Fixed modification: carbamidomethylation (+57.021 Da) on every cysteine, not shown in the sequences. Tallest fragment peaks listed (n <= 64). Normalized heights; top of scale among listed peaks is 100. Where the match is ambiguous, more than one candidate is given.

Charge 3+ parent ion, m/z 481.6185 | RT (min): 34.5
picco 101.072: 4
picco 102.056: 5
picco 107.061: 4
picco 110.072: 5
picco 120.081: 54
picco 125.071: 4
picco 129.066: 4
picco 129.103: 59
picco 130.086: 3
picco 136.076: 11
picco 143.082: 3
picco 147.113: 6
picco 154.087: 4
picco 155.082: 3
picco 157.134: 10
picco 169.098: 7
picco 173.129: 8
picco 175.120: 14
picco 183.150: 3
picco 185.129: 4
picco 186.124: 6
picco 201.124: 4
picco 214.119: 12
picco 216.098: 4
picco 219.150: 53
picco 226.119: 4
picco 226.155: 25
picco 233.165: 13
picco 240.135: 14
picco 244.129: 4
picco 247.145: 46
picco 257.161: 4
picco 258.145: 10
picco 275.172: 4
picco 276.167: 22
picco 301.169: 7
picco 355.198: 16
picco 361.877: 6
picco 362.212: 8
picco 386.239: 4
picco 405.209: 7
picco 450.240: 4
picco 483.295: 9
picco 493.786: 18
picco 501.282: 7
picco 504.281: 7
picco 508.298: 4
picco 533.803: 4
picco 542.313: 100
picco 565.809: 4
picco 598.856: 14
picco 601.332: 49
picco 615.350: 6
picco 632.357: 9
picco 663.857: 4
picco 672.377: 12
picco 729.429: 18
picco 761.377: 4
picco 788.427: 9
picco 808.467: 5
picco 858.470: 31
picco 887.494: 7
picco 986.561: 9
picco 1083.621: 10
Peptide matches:
* VFIPKEKPVETR | 99%
Molecular formula: C67H111N17O18 | Intensity explained: 68% | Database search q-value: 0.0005 | Neutral mass: 1441.834 Da
Fragment annotation: [(102.056, "imm E"), (120.081, "imm F"), (175.120, "y1"), (219.150, "a2"), (226.155, "int(PK)"), (240.135, "int(KE-H2O)"), (244.129, "y4-NH3²⁺"), (247.145, "b2"), (258.145, "int(KE)"), (276.167, "y2"), (301.169, "y5²⁺"), (355.198, "int(PKE)"), (361.877, "y9³⁺"), (362.212, "y9³⁺ 13C"), (386.239, "int(KEK)"), (405.209, "y3"), (483.295, "int(PKEK)"), (493.786, "y8²⁺"), (504.281, "y4"), (533.803, "y9-NH3²⁺"), (542.313, "y9²⁺"), (598.856, "y10²⁺"), (601.332, "y5"), (729.429, "y6"), (858.470, "y7"), (986.561, "y8"), (1083.621, "y9")]

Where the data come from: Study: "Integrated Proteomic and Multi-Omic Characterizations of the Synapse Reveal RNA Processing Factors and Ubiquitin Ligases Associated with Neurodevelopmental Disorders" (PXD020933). Species listed for the study: Homo sapiens and Mus musculus. The study maps the composition of the excitatory synapse by proteomics of postsynaptic density (PSD) preparations from human iPSC-derived induced neurons and third-trimester fetal human cortex. It also maps the interactors of the neurodevelopmental disorder proteins CUL3 and DDX3X by immunoprecipitation from adult mouse cortex, with IgG as control. Sample conditions: material: cortex; genotype: wild type; treatment: immunoprecipitation with anti-CUL3; time: adult; extract: immunoprecipitate. The sample was digested using trypsin. Peptides were fragmented with HCD and the spectra were recorded on Q Exactive.